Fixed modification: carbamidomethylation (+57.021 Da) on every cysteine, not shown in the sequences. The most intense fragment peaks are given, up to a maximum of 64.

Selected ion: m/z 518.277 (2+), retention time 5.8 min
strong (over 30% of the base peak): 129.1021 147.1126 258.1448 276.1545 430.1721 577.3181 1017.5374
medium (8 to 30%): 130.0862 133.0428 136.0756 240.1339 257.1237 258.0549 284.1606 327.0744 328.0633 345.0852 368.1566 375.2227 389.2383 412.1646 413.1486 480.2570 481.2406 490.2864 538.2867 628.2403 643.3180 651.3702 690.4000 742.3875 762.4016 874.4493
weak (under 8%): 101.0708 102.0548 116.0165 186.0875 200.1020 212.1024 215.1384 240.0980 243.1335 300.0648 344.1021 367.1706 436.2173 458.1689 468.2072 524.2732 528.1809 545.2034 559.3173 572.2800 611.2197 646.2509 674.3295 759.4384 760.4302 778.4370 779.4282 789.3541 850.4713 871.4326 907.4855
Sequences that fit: {"QGAQLYVEK": 0.99}
PTMs: none
Monoisotopic mass: 1034.5397 Da
Intensity explained: 45%
Cleavages seen: 8 of 8
Matched peaks:
y2: 276.1545
y1: 147.1126
y2-18: 258.1448
y1-18: 129.1021
y1-17: 130.0862
y4: 538.2867
y5: 651.3702
b4-17: 368.1566
y3: 375.2227
b6-18: 643.3180
y6-17: 762.4016
b3: 257.1237
b7-18: 742.3875
b5-17: 481.2406
b5-18: 480.2570
imm Y: 136.0756
y8: 907.4855
imm E: 102.0548
a1: 101.0708
int. AQ: 200.1020
b3-17: 240.0980
y6: 779.4282
b8-18: 871.4326
b2: 186.0875
y7: 850.4713
b4-18: 367.1706

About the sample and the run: Cell lysates digested, peptides fractionated into many fractions (possibly stable isotope labelled), analysed by LC-MS/MS on an Orbitrap Fusion Lumos; reanalysed with MaxQuant. The protease here was trypsin. Source instrument: Orbitrap Fusion Lumos.